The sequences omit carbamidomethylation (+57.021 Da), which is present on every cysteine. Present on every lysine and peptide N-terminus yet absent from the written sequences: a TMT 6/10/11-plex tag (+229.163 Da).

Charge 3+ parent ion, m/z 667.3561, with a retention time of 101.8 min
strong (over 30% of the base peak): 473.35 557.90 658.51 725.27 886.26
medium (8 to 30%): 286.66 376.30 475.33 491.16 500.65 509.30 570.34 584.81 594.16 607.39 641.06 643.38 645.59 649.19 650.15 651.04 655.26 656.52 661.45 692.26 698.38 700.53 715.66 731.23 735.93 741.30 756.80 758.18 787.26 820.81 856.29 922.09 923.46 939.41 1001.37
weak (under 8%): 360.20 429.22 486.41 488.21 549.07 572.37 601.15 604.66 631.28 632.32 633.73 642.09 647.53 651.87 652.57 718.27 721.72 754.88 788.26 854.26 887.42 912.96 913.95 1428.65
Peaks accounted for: 286.66 = b3++, 360.20 = y4, 429.22 = a2, 488.21 = y5, 557.90 = b7++, 572.37 = b3, 601.15 = y6, 607.39 = b8++, 658.51 = y7, 661.45 = prec-H2O+++, 700.53 = b10++, 741.30 = b4-NH3, 756.80 = b11++, 758.18 = b4, 787.26 = y8, 788.26 = y8 13C, 820.81 = b12++, 854.26 = b5-NH3, 856.29 = b13++, 886.26 = y9, 887.42 = y9 13C, 1001.37 = y10, 1428.65 = y13
Peptide candidates:
#1 ARDWLQDVEGLQAGGR (prob. 99%)
Modified residues: only the fixed ones
Elemental formula: C83[13C]4H139N26[15N]O27
Calculated monoisotopic mass: 1999.0438 Da
Mass error: +1.3 ppm
Share of listed intensity explained: 44%
Cleavages seen: 10 of 15
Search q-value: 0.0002
Observed mass: 1999.046 Da
Order not fixed by the main ion series: A1-D3, L5-Q6, G14-R16

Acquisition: Species sampled: Homo sapiens. The protease used was trypsin. Run on Orbitrap Fusion, fragmented with CID. The fragment scans are low resolution (about ±0.5 m/z).